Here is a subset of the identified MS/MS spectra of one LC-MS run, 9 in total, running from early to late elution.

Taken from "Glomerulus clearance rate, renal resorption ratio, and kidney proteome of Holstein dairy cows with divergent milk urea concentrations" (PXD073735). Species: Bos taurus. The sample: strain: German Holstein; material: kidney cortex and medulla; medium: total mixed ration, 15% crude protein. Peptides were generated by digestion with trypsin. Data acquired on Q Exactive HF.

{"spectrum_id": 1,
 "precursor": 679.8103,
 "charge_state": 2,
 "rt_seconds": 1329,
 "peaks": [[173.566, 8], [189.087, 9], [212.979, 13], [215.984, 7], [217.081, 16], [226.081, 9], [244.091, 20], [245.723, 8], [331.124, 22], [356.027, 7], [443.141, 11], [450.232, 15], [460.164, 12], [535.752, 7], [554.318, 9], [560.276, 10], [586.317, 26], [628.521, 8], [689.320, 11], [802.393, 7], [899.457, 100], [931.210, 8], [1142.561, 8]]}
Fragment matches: 560.276 is y_5; 689.320 is y_6 +E; 899.457 is y_8 +PI; 450.232 is y_8^2; 217.081 is b_2 +SE; 331.124 is b_3 +N; 460.164 is b_4 +E; 443.141 is b_4-17; 189.087 is a_2; 226.081 is internal EN-18; 244.091 is internal EN
Candidate: SENEPIENEAAR
Assignment confidence: 0.99
Also possible: -
Elemental formula: C54H87N17O24; Bond coverage: 5 of 11

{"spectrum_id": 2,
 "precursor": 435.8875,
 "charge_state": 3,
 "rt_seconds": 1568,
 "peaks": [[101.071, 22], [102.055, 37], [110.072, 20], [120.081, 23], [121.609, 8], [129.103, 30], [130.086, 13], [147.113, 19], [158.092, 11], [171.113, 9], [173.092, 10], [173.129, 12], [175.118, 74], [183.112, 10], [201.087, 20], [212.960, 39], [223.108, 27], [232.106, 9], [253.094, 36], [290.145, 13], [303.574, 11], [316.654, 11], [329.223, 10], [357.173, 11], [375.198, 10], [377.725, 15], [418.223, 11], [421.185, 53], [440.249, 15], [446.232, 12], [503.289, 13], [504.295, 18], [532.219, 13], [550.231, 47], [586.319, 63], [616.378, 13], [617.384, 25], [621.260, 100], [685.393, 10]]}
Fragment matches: 175.118 is y_1 +R; 290.145 is y_2 +D; 421.185 is y_3 +M; 550.231 is y_4 +E; 621.260 is y_5 +A; 329.223 is b_3 +KTV; 586.319 is b_5 +QE; 685.393 is b_6 +V; 158.092 is y_1-17; 532.219 is y_4-18; 440.249 is b_4-17; 171.113 is internal VA; 173.092 is internal AE-28; 201.087 is internal AE; 101.071 is immonium Q; 102.055 is immonium E
Candidate: KTVQEVAEMDR
Assignment confidence: 0.99
Also possible: -
Elemental formula: C53H92N16O20S; Bond coverage: 7 of 10; Source protein: Epiplakin 1 (EPPK1, A0A3Q1LMV9); Organism: Bos taurus

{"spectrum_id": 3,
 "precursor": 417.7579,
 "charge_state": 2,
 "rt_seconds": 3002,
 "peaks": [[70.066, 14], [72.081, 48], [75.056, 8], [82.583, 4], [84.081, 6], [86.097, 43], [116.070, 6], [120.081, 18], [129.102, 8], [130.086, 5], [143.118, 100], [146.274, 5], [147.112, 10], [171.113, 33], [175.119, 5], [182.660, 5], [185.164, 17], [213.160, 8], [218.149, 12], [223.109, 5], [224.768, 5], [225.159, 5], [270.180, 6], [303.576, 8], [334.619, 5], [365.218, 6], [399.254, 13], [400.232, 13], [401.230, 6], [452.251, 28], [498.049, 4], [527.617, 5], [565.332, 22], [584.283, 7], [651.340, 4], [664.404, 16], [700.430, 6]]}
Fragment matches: 147.112 is y_1 +K; 218.149 is y_2 +A; 365.218 is y_3 +F; 452.251 is y_4 +S; 565.332 is y_5 +I; 664.404 is y_6 +V; 171.113 is b_2 +GI; 270.180 is b_3 +V; 129.102 is y_1-18; 130.086 is y_1-17; 143.118 is a_2; 185.164 is internal IV-28; 213.160 is internal IV; 72.081 is immonium V; 84.081 is immonium K-17; 86.097 is immonium L/I; 120.081 is immonium F
Candidate: GIVISFAK
Assignment confidence: 0.99
Also possible: -
Elemental formula: C40H67N9O10; Bond coverage: 6 of 7; Source protein: Peroxisomal bifunctional enzyme (EHHADH, A0AAA9SND8); Organism: Bos taurus

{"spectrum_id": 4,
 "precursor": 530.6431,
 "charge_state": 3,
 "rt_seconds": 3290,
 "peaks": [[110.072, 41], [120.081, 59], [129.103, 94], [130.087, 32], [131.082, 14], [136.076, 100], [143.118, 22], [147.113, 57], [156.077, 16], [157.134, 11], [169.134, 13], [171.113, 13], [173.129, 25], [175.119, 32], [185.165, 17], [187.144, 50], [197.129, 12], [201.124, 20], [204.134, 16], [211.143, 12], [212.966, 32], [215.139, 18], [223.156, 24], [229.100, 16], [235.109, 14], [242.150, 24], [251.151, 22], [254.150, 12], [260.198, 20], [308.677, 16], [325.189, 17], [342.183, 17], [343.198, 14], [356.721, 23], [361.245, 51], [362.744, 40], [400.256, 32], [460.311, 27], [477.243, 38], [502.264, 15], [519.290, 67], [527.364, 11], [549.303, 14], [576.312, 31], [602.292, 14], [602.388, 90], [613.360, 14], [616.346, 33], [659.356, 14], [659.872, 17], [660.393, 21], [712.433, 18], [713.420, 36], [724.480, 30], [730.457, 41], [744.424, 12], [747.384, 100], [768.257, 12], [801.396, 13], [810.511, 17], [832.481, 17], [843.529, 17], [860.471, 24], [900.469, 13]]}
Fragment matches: 147.113 is y_1 +K; 260.198 is y_2 +L; 361.245 is y_3 +T; 460.311 is y_4 +V; 602.388 is y_6 +AA; 843.529 is y_8 +LQ; 519.290 is b_4; 616.346 is b_5 +P; 308.677 is b_5^2; 747.384 is b_6 +M; 860.471 is b_7 +L; 129.103 is y_1-18; 130.087 is y_1-17; 712.433 is y_7-18; 713.420 is y_7-17; 356.721 is y_7-18^2; 502.264 is b_4-17; 832.481 is a_7; 143.118 is internal AV-28; 171.113 is internal AV; 173.129 is internal VT-28; 187.144 is internal TL-28; 197.129 is internal TL-18; 201.124 is internal VT; 215.139 is internal TL; 229.100 is internal PM; 242.150 is internal LQ; 342.183 is internal PML; 343.198 is internal AAVT; 136.076 is immonium Y
Candidate: KINYPMLQAAVTLK
Assignment confidence: 0.99
Also possible: -
Elemental formula: C73H124N18O19S; Bond coverage: 9 of 13; Source protein: Epoxide hydrolase 2 (EPHX2, F6QS88); Organism: Bos taurus
Looks chimeric with: KSDIDEIVLVGGSTR, 3+, precursor 530.29. Ions: 175.119 is y_1; 477.243 is y_5; 576.312 is y_6; 801.396 is b_7; 900.469 is b_8

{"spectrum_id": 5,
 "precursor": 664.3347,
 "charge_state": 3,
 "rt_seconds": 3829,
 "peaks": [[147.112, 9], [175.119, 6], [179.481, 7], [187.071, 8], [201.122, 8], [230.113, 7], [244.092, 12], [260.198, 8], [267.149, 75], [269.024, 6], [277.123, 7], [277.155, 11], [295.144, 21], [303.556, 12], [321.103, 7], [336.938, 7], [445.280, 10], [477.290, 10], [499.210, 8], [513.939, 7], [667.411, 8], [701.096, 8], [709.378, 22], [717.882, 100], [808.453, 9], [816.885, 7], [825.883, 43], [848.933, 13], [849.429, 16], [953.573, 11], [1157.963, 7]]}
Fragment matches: 147.112 is y_1 +K; 260.198 is y_2 +L; 445.280 is y_4 +GQ; 709.378 is y_6 +TY; 808.453 is y_7 +V; 717.882 is y_13^2; 848.933 is y_15^2 +FD; 295.144 is b_2 +FF; 267.149 is a_2; 201.122 is internal VT; 230.113 is internal TQ; 244.092 is internal QD; 849.429 is y_15^2 isotope
Candidate: FFFDPGTQDKVTYGQLK
Assignment confidence: 0.90
Also possible: -
Elemental formula: C94H135N21O27; Bond coverage: 7 of 16; Source protein: Epiplakin 1 (EPPK1, A0A3Q1LMV9); Organism: Bos taurus

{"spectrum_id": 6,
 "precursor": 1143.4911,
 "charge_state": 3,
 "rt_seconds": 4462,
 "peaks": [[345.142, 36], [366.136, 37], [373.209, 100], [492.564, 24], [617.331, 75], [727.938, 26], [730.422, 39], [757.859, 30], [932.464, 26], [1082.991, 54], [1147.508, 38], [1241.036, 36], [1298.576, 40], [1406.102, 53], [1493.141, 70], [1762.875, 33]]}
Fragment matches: 373.209 is y_3 +PEK; 617.331 is y_5 +PF; 730.422 is y_6 +L; 932.464 is y_8 +SD; 757.859 is y_13^2; 1762.875 is y_15 +FT; 1082.991 is y_19^2; 1147.508 is y_20^2 +E; 1406.102 is y_24^2; 1493.141 is y_25^2 +C(pam); 345.142 is b_4
Candidate: GEASVC(pam)SEDWESGEEFTC(pam)TVAHSDLPFPEK
Assignment confidence: 0.90
Also possible: -
Elemental formula: C147H214N36O55S2; Bond coverage: 11 of 29

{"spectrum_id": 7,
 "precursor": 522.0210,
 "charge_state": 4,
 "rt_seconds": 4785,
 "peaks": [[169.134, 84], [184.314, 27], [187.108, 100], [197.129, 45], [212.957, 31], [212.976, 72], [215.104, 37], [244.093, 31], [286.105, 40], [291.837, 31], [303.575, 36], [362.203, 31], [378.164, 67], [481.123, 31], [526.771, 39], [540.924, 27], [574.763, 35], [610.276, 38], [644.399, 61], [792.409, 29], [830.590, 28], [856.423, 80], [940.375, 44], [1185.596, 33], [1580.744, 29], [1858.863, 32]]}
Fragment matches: 362.203 is y_3 +SQK; 610.276 is y_5 +TM(ox); 856.423 is y_7 +FV; 526.771 is y_9^2 +PV; 215.104 is b_2 +DV; 378.164 is b_3 +Y; 187.108 is a_2
Candidate: DVYVVTDQIPVFVTM(ox)SQK
Assignment confidence: 0.90
Also possible: -
Elemental formula: C94H149N21O30S; Bond coverage: 6 of 17; Source protein: Transmembrane glycoprotein NMB (GPNMB, A0AAA9T0T2); Organism: Bos taurus

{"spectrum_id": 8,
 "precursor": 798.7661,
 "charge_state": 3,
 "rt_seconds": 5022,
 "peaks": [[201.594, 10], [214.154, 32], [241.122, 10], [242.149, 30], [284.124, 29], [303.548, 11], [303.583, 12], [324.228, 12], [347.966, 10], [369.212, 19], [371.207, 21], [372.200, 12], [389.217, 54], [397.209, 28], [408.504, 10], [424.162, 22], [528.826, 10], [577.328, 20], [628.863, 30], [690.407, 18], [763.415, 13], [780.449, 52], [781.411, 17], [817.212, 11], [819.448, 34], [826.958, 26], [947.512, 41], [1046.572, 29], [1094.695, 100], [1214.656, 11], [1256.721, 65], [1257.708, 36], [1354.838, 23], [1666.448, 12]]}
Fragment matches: 577.328 is y_5; 690.407 is y_6 +L; 819.448 is y_7 +E; 947.512 is y_8 +Q; 1046.572 is y_9 +V; 1256.721 is y_11 +PL; 628.863 is y_11^2; 826.958 is y_15^2; 284.124 is internal PGE; 324.228 is internal LPL
Candidate: GQNETVIPGELPLVQELTSTLR
Assignment confidence: 0.90
Also possible: -
Elemental formula: C104H176N28O36; Bond coverage: 7 of 21; Source protein: Dedicator of cytokinesis 5 (DOCK5, A0A3Q1MC59); Organism: Bos taurus

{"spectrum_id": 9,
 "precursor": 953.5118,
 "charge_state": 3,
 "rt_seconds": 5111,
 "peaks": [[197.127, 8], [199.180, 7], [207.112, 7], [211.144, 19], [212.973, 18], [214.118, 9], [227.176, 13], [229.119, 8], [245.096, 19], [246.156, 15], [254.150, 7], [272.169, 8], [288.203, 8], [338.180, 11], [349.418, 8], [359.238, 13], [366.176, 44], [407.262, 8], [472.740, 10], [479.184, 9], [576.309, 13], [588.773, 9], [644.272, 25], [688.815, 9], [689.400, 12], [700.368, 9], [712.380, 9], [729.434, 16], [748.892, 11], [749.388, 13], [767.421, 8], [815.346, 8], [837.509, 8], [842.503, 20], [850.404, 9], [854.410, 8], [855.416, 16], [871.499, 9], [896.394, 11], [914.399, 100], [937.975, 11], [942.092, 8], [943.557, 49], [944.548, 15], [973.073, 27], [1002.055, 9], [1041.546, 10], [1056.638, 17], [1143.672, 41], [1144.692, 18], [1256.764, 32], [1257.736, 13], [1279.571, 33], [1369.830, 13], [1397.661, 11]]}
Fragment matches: 246.156 is y_2 +AR; 359.238 is y_3 +L; 729.434 is y_6 +QEL; 842.503 is y_7 +L; 943.557 is y_8 +T; 1056.638 is y_9 +L; 1143.672 is y_10 +S; 1256.764 is y_11 +L; 1369.830 is y_12 +L; 973.073 is y_18^2; 815.346 is b_8; 914.399 is b_9 +V; 1279.571 is b_13; 850.404 is b_9-64; 896.394 is b_9-18; 197.127 is internal VP; 199.180 is internal LL-28; 211.144 is internal PL; 227.176 is internal LL; 366.176 is internal PPGN; 576.309 is internal PPGNPL
Candidate: APDAGQM(ox)QVPPGNPLLLSLTLQELLAR
Assignment confidence: 0.90
Also possible: -
Elemental formula: C126H212N34O39S; Bond coverage: 12 of 26; Source protein: Sorting nexin-8 (SNX8, Q2KHV6); Organism: Bos taurus